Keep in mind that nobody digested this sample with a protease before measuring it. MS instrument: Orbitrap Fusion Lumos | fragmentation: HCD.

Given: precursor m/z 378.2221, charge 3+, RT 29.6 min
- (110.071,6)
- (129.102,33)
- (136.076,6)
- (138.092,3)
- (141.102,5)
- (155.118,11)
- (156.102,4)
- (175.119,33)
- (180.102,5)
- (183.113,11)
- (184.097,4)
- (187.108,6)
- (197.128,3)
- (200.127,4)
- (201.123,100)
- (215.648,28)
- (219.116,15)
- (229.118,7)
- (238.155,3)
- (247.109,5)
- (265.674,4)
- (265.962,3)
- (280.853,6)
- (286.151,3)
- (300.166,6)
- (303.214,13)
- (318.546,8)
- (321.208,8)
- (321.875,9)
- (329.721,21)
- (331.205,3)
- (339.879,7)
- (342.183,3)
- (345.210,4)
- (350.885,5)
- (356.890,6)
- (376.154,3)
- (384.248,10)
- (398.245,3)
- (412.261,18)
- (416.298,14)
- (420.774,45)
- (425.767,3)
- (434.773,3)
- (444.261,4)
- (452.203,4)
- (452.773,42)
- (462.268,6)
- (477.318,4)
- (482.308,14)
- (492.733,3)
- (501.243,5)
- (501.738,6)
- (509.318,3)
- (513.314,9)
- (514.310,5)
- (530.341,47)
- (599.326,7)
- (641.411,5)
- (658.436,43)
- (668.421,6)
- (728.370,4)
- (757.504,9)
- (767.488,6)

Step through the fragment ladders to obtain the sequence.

For precursor m/z 378.2221 and charge 3+: neutral mass 1131.644 Da.

Reading the y ions from the C-terminus, with water plus a proton (19.018) as the start:
y1 175.119: +156.101 = R
y2 303.214: +128.095 = K
y3 416.298: +113.084 = L/I
y4 530.341: +114.043 = N
y5 658.436: +128.095 = K
y6 757.504: +99.068 = V
Between the last y ion and the whole peptide (MH+): 375.15 = unidentified residues

b series from the N-terminal end, starting value H+ (1.007):
b2 229.118: +228.111 = a gap that may be D + L/I, or E + V, or M + P (this step gives no order)
b3 376.154: +147.036 = M(+15.99)

What the steps support is <gap 228.111>M[Oxidation]VKNLKR; they leave the rest open. Any L could be I.

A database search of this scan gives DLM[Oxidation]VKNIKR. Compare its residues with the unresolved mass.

228.111: DL, 228.111 by calculation
The whole peptide comes to 1131.643 Da, against 1131.644 measured.

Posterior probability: 0.99
Peaks accounted for: 175.119 = y1 | 201.123 = a2 | 219.116 = int M[Oxidation]V-CO | 229.118 = b2 | 247.109 = int M[Oxidation]V | 265.674 = y4++ | 303.214 = y2 | 321.208 = y5-NH3++ | 329.721 = y5++ | 339.879 = y8+++ | 356.890 = precursor-CH4SO+++ | 376.154 = b3 | 416.298 = y3 | 420.774 = y7-CH4SO++ | 444.261 = y7-NH3++ | 452.773 = y7++ | 477.318 = y8-CH4SO++ | 509.318 = y8++ | 513.314 = y4-NH3 | 530.341 = y4 | 641.411 = y5-NH3 | 658.436 = y5 | 757.504 = y6